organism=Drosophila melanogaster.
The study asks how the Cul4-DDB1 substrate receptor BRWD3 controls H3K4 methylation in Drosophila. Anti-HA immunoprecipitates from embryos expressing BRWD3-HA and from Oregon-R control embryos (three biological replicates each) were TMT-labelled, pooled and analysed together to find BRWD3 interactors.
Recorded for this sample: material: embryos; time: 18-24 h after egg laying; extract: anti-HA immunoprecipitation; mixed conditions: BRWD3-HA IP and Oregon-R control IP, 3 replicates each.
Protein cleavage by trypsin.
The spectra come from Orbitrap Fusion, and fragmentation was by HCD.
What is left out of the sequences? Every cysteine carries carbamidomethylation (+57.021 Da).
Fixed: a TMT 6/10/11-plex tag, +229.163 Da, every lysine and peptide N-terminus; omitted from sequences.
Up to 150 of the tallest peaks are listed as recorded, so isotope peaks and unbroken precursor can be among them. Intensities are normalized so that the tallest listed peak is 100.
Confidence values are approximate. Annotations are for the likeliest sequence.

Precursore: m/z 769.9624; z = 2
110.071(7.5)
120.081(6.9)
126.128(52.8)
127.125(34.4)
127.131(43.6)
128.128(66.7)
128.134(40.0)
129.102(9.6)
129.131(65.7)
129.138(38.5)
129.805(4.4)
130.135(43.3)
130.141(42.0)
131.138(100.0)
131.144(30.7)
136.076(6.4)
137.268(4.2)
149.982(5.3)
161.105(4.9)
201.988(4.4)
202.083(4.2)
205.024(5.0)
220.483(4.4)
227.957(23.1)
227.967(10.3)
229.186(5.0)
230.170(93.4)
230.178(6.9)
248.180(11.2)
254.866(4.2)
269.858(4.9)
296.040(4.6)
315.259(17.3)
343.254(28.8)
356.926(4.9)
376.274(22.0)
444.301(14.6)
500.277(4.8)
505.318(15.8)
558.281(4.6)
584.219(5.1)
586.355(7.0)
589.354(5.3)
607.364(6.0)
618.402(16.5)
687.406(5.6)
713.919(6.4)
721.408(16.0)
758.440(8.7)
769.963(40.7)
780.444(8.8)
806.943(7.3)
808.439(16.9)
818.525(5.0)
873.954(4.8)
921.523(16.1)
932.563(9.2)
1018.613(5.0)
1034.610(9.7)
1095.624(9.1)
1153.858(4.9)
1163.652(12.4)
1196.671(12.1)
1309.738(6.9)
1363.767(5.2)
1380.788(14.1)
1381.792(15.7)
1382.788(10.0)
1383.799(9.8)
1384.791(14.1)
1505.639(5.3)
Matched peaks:
y1 +K: 376.274
y2 +E: 505.318
y3 +L: 618.402
y5 +SL: 818.525
y6 +N: 932.563
y7 +Y: 1095.624
y8 +T: 1196.671
b1 +L: 343.254
b2 +T: 444.301
b3 +Y: 607.364
b4 +N: 721.408
b5 +S: 808.439
b6 +L: 921.523
b7 +L: 1034.610
b8 +E: 1163.652
b3-H2O: 589.354
a1: 315.259
a5: 780.444
precursor^2: 769.963
internal-NS: 202.083
immonium Y: 136.076
whole tag: 230.170
reporter ion: 126.128
reporter ion: 127.125
reporter ion: 127.131
reporter ion: 128.128
reporter ion: 128.134
reporter ion: 129.131
reporter ion: 129.138
reporter ion: 130.135
reporter ion: 130.141
reporter ion: 131.138
reporter ion: 131.144
Hits:
* LTYNSLLEK (0.99)
PTMs: only the fixed ones
Formula: C65[13C]8H121N13[15N]2O20
Calculated monoisotopic mass: 1537.9121 Da
Cleavages seen: 8 of 8
Protein's organism: Drosophila melanogaster
Precursor neutral mass: 1537.910 Da
Residues whose order the peaks leave open: none